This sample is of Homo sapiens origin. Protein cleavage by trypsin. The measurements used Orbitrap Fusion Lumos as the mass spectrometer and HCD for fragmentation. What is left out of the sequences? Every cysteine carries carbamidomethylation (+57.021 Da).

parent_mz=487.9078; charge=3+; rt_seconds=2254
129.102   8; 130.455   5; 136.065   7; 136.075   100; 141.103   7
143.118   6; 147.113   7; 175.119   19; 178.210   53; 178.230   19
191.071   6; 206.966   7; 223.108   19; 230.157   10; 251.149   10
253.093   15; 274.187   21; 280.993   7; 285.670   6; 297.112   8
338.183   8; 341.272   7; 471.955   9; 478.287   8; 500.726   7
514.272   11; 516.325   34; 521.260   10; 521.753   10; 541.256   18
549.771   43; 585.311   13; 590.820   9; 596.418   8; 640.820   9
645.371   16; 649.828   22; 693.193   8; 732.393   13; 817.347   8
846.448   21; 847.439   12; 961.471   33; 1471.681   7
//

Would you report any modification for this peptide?
Yes, it bears a diglycine remnant of ubiquitin on K9.

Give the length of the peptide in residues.
Length: 11 residues.

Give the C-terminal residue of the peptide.
Arginine (R)

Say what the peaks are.
| m/z | ion |
|---|---|
| 175.119 | y1+ |
| 274.187 | y2+ |
| 516.325 | y3+ |
| 645.371 | y4+ |
| 732.393 | y5+ |
| 846.448 | y6+ |
| 961.471 | y7+ |
| 549.771 | y8++ |
| 649.828 | y10++ |
| 817.347 | b7+ |
| 541.256 | y8-NH3++ |
| 640.820 | y10-H2O++ |
| 223.108 | a2+ |
| 251.149 | internal LH |
| 253.093 | internal HD |
| 338.183 | internal SLH |
| 136.075 | immonium Y |

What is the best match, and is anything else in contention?
YSLHDNSEK[+114.0429]VR (confidence 0.99)

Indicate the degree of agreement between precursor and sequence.
Referenced to the computed m/z of 487.9075, the error is +0.5 ppm.

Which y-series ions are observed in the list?
y1, y2, y3, y4, y5, y6, y7, y8 and y10.

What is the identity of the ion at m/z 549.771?
Ion: y8++. m/z: 549.771. Corresponds to the last 8 residues (HDNSEKVR), charge 2+.